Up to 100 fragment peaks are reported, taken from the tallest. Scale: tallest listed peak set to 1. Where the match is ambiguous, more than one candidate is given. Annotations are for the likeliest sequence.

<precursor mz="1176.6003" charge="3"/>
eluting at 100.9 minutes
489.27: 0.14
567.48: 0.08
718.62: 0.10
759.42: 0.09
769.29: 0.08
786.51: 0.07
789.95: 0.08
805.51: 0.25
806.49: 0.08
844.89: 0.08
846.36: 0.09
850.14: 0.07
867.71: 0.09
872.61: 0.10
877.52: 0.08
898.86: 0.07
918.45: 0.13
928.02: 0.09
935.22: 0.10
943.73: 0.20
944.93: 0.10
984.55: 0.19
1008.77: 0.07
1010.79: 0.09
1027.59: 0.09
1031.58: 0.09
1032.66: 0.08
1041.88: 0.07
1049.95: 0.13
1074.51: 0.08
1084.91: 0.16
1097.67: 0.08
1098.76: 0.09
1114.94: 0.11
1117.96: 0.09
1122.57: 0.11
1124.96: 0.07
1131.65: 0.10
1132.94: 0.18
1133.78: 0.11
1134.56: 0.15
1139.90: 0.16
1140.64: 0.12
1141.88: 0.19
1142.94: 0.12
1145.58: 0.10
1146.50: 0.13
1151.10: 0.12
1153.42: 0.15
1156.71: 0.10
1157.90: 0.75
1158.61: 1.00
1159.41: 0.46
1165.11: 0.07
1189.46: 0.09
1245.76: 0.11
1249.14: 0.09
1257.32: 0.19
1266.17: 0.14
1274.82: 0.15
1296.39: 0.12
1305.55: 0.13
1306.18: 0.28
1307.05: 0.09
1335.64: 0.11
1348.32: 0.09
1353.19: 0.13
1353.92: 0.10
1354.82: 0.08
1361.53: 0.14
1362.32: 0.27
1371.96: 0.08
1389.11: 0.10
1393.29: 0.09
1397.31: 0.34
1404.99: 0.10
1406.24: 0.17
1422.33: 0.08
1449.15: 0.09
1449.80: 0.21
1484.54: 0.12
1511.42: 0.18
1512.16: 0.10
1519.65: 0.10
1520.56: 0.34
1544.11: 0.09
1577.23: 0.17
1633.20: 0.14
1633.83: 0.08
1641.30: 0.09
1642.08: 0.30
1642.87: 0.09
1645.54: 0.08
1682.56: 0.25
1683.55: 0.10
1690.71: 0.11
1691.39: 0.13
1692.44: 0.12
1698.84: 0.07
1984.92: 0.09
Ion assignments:
  489.27 y4
  805.51 y8
  918.45 y9
  1031.58 y10
  1245.76 y12
  943.73 b18^2
  1984.92 b19
  1049.95 b20^2
  1249.14 b24^2
  1305.55 b25^2
  1362.32 b26^2
  1449.15 b28^2
  1520.56 b30^2
  1642.08 b32^2
  1691.39 b33^2
  898.86 b17-18^2
  1097.67 b21-18^2
  1511.42 b30-18^2
  1682.56 b33-18^2
  1146.50 y11 or a11
  806.49 y8 iso1
Interpretation: NTTDNLNASNEANKVVEAVINAVN[Deamidated]LISSAADQVK
How sure: 0.45
Also possible: NTTDNLNASNEANKVVEAVIN[Deamidated]AVNLISSAADQVK (0.25); NTTDNLNASNEAN[Deamidated]KVVEAVINAVNLISSAADQVK (0.05); another sequence or form (0.25)
Observed mass: 3526.779 Da

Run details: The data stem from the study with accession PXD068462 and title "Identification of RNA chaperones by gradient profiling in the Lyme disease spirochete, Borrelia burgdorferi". Species of origin: Borreliella burgdorferi. Cell lysate separated on 10-40% glycerol gradient into 20 fractions; filter-aided SDS/urea digestion with trypsin, C18 desalting; nanoAcquity BEH C18 nanoLC, LTQ Orbitrap Velos, top-10 data-dependent CID, label-free. Digestion of the proteins employed trypsin. The measurements used LTQ Orbitrap Velos as the mass spectrometer and CID for fragmentation. Low-resolution MS/MS; allow 0.5 m/z on fragment masses.